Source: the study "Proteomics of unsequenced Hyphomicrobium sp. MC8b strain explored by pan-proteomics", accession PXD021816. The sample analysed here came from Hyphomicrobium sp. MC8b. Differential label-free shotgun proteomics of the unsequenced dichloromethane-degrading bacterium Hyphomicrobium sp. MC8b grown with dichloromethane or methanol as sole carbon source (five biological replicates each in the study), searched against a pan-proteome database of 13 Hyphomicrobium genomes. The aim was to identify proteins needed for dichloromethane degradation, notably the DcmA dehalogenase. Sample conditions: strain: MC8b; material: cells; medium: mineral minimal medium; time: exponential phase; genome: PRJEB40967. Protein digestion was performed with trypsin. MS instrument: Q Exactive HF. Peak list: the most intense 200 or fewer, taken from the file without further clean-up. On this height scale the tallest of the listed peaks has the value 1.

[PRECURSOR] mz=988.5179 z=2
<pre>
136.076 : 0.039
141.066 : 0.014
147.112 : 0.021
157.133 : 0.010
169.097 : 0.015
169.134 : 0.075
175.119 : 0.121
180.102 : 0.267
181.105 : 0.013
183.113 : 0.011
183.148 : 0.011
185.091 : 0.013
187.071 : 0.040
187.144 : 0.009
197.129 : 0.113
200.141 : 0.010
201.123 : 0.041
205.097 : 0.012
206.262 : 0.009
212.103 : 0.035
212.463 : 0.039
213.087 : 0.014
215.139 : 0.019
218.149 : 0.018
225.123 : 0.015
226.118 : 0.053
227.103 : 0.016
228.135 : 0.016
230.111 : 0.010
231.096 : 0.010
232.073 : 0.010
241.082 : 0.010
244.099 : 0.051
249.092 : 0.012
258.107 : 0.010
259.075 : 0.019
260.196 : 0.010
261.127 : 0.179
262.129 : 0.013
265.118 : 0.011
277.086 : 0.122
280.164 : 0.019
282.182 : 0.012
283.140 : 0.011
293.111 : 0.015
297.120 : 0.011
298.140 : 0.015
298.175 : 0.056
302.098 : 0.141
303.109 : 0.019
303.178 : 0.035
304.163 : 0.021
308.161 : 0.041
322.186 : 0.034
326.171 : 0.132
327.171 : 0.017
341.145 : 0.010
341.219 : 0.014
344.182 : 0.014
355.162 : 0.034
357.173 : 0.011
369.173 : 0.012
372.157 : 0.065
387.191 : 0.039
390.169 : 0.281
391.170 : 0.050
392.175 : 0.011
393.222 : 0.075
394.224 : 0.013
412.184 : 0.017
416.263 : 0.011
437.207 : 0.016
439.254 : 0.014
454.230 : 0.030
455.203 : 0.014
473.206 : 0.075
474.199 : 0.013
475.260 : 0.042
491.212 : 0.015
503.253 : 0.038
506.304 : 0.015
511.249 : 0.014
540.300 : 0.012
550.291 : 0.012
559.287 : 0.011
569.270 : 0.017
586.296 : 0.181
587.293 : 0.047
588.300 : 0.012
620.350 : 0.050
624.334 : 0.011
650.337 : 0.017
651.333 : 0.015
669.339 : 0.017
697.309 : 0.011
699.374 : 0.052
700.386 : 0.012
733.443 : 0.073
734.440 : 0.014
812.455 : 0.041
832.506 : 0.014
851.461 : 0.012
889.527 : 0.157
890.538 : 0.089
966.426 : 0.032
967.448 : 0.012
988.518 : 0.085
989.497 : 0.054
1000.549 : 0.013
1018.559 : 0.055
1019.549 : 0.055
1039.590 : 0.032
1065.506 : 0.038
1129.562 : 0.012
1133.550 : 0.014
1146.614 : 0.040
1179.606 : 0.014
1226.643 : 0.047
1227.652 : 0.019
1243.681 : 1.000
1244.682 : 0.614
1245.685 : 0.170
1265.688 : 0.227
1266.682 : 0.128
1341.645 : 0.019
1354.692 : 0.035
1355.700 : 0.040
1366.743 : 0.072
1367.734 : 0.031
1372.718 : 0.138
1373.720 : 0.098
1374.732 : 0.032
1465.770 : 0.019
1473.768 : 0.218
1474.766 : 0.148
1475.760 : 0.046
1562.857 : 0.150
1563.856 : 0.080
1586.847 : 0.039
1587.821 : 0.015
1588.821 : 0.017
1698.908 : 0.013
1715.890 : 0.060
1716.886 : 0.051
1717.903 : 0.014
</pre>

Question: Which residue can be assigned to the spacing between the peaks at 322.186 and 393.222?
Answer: The separation is 71.036, consistent with alanine (A) at residue mass 71.037.

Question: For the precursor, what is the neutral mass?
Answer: Mass (neutral) 1975.021 Da, computed as (m/z − 1.00728) × 2.

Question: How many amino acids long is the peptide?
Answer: It has 17 residues.

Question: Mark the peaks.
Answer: y1 = 175.119, y2 = 322.186, y3 = 393.222, y4 = 506.304, y5 = 620.350, y6 = 733.443, y7 = 832.506, y8 = 889.527, y9 = 1018.559, y10 = 1146.614, y11 = 1243.681, y12 = 1372.718, y13 = 1473.768, y14 = 1586.847, y15 = 1715.890, b2 = 261.127, b3 = 390.169, b4 = 503.253, y9-18 = 1000.549, y11-17 = 1226.643, y12-18 = 1354.692, y12-17 = 1355.700, b2-64 = 197.129, b3-64 = 326.171, b3-18 = 372.157, b4-64 = 439.254, b5-64 = 540.300, b5-18 = 586.296, b6-64 = 669.339, a4 = 475.260, int. EG = 187.071, int. LT-28 = 187.144, int. LN-28 = 200.141, int. TE-18 = 213.087, int. LT = 215.139, int. PQ = 226.118, int. EP = 227.103, int. LN = 228.135, int. TE = 231.096, int. M[Oxidation]E-28 = 249.092, int. QE = 258.107, int. M[Oxidation]E-18 = 259.075, int. M[Oxidation]E = 277.086, int. LNI = 341.219, int. ELT = 344.182, int. EPQ = 355.162, int. PQEG = 412.184, int. PQEGV = 511.249, int. PQEGVL = 624.334, b2 iso1 = 262.129, b3-64 iso1 = 327.171, b3 iso1 = 391.170, b3 iso2 = 392.175, y3 iso1 = 394.224, y6 iso1 = 734.440, y8 iso1 = 890.538, y11-17 iso1 = 1227.652, y11 iso1 = 1244.682, y11 iso2 = 1245.685, y12 iso1 = 1373.720, y12 iso2 = 1374.732, y13 iso1 = 1474.766, y13 iso2 = 1475.760, y15 iso1 = 1716.886, y15 iso2 = 1717.903

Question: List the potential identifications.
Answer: LM[Oxidation]ELTEPQEGVLNIAFR (fairly high)

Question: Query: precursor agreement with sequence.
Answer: The error is +6.5 ppm relative to the theoretical m/z of 988.5115.

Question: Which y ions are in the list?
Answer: y1, y2, y3, y4, y5, y6, y7, y8, y9, y10, y11, y12, y13, y14 and y15.

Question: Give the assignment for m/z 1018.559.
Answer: The peak at m/z 1018.559 comes from y9, that is, the last 9 residues (EGVLNIAFR), charge 1+.

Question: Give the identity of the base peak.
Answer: What appears at m/z 1243.681 is y11, namely the last 11 residues (PQEGVLNIAFR), charge 1+.